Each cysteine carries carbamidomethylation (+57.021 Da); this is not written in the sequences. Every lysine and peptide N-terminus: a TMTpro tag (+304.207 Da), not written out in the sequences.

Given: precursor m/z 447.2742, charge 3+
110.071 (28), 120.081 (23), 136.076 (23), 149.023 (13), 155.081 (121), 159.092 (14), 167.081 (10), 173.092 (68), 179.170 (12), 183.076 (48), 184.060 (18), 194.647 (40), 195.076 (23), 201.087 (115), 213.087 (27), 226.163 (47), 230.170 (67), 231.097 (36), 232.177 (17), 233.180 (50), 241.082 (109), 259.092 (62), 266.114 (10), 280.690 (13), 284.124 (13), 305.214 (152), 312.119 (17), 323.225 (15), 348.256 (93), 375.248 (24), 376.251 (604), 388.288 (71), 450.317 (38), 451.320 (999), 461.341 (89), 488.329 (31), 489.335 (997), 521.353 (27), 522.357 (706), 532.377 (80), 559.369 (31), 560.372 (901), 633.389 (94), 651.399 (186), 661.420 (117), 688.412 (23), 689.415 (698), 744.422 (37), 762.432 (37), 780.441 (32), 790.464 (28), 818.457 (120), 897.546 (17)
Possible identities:
#1 ALAEEAK, probability 85%
#2 another sequence or form, probability 15%
Mods: only the fixed ones
Mass error: +0.3 ppm
Share of listed intensity explained: 88%
Labelled peaks:
m/z 173.092: int AE-CO
m/z 183.076: int AE-H2O
m/z 201.087: int AE
m/z 226.163: y1++
m/z 231.097: int EE-CO
m/z 241.082: int EE-H2O
m/z 259.092: int EE
m/z 305.214: cleaved tag
m/z 348.256: a1+
m/z 376.251: b1+
m/z 451.320: y1+
m/z 461.341: a2+
m/z 489.335: b2+
m/z 522.357: y2+
m/z 532.377: a3+
m/z 560.372: b3+
m/z 633.389: y3-H2O+
m/z 651.399: y3+
m/z 661.420: a4+
m/z 689.415: b4+
m/z 762.432: y4-H2O+
m/z 780.441: y4+
m/z 790.464: a5+
m/z 818.457: b5+

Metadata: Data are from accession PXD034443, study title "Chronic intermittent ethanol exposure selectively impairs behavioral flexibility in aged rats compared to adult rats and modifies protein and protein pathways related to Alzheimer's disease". Sample organism: Rattus norvegicus. The protease here was trypsin. Analysis was carried out on Q Exactive HF.